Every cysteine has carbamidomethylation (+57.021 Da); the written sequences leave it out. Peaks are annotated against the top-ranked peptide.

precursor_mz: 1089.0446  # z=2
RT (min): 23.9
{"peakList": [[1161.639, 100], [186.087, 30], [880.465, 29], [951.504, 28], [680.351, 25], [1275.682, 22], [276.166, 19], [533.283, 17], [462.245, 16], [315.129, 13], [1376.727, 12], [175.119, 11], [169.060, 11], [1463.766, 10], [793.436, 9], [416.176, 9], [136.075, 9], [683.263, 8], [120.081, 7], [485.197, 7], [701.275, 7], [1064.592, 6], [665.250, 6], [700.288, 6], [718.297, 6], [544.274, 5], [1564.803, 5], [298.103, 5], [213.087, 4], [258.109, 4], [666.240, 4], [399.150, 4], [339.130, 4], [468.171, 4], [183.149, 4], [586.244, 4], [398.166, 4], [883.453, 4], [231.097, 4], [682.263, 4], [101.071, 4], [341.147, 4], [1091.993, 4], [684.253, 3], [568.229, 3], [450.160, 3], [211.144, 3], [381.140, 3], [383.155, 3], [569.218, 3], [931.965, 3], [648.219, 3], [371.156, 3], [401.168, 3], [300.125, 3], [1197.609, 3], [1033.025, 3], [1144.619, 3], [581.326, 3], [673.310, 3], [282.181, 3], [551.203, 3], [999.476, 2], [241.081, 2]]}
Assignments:
101.071	Q immonium
120.081	F immonium
175.119	y1
183.149	internal-PI-CO
186.087	internal-GQ
211.144	internal-PI
213.087	internal-ET-H2O
231.097	internal-ET
258.109	internal-QE
276.166	y2
282.181	internal-PIA
315.129	internal-GQE
416.176	internal-GQET
462.245	y3
533.283	y4
581.326	y10++
680.351	y5
793.436	y6
880.465	y7
951.504	y8
1064.592	y9
1144.619	y10-NH3
1161.639	y10
1275.682	y11
1376.727	y12
1463.766	y13
1564.803	y14
Peptide: (ac)-QKGQETSTNPIASIFAWTR [90%]
PTMs: acetylation on the N-terminus; Calculated monoisotopic mass: 2176.0913 Da; Precursor mass error: -7.6 ppm; Share of listed intensity explained: 72%; Bonds covered: 14 of 18; Protein match: Isocitrate dehydrogenase [NADP] cytoplasmic (IDH1, O75874); Protein's organism: Homo sapiens

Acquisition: In terms of species, the sample is from Homo sapiens. Fragmentation method: HCD.